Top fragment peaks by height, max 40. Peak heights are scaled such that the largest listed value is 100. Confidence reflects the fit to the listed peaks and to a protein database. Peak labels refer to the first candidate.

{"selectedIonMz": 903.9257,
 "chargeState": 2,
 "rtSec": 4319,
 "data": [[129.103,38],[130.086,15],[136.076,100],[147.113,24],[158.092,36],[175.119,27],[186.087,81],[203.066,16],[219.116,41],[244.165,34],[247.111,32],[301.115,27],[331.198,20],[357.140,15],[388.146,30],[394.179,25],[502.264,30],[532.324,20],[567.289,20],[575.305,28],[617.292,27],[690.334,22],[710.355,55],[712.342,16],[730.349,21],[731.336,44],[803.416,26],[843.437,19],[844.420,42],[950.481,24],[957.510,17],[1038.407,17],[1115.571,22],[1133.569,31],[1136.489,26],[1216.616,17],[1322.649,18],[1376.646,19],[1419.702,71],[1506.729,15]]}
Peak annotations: y1 +K (147.113) | y5 (575.305) | y6 +D (690.334) | y7 +L (803.416) | y8 +F (950.481) | y12 (1322.649) | y13 +P (1419.702) | y13^2 (710.355) | y14 +S (1506.729) | b2 +NA (186.087) | b3 +D (301.115) | b4 +S (388.146) | y1-H2O (129.103) | y1-NH3 (130.086) | a2 (158.092) | int DSPG (357.140) | int PGSDLF (617.292)
Top candidate: NADSPGSDLFLDGEELK [0.99]
Mods: none; Formula: C77H119N19O31; Protein: Aminopeptidase (Esi_0021_0133, D7FQZ3); Position in protein: 205-221; Observed mass: 1805.837 Da; Residues the ladder does not order: N1-A2, G6-L9, G13-L16

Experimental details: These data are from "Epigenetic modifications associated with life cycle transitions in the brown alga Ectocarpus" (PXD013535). Sample from Ectocarpus siliculosus. The sample: strain: Ec32; material: histones from isolated nuclei; extract: acid-extracted histones, SDS-PAGE gel band, protease digest. Digestion: trypsin. Spectra were recorded on Q Exactive HF-X using HCD fragmentation.